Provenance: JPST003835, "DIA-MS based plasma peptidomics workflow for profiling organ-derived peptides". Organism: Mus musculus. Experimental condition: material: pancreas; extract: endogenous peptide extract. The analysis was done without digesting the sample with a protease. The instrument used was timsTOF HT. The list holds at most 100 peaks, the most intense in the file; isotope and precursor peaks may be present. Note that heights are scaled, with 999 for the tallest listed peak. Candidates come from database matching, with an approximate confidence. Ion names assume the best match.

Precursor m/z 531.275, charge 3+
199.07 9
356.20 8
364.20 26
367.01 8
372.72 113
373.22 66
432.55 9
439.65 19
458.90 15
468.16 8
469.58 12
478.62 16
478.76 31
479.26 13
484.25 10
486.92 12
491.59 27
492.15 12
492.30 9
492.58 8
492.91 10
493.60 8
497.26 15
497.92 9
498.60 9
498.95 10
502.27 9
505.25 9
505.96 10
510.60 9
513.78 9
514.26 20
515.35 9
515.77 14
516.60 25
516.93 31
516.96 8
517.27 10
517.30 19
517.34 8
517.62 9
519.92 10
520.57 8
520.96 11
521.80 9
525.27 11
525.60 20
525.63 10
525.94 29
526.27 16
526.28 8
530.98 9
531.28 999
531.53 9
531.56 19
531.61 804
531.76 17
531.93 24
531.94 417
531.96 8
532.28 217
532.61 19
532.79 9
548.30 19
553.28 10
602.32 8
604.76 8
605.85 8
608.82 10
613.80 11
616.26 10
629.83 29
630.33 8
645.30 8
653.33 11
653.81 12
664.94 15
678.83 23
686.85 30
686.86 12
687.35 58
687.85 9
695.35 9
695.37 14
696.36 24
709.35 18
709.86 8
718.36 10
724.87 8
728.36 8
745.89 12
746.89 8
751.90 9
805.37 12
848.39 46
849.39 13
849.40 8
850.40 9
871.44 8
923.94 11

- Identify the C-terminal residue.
  The residue is arginine (R).

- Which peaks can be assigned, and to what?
  372.72 y5++, 478.76 y7++, 695.37 y10++, 745.89 y11++, 848.39 b7+, 709.35 b11++, 364.20 y5-NH3++, 548.30 y8-NH3++, 629.83 y9-NH3++, 686.85 y10-NH3++, 525.27 parent-H2O+++, 525.60 parent-NH3+++, 531.28 parent+++, 373.22 y5++ M+1, 479.26 y7++ M+1, 525.94 parent-NH3+++ M+1, 531.61 parent+++ M+1, 531.94 parent+++ M+2, 532.28 parent+++ M+3, 630.33 y9-NH3++ M+1, 709.86 b11++ M+1, 849.39 b7+ M+1, 850.40 b7+ M+2

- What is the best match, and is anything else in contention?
  TTNYRPDWNRLR (confidence 99%)

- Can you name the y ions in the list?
  y5, y7, y10 and y11.

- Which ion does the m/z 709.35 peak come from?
  At m/z 709.35: b11++, corresponding to the first 11 residues (TTNYRPDWNRL), charge 2+.

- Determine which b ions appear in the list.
  b7 and b11.

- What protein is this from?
  Selenoprotein M (Selenom, Q8VHC3), residues 24 to 35.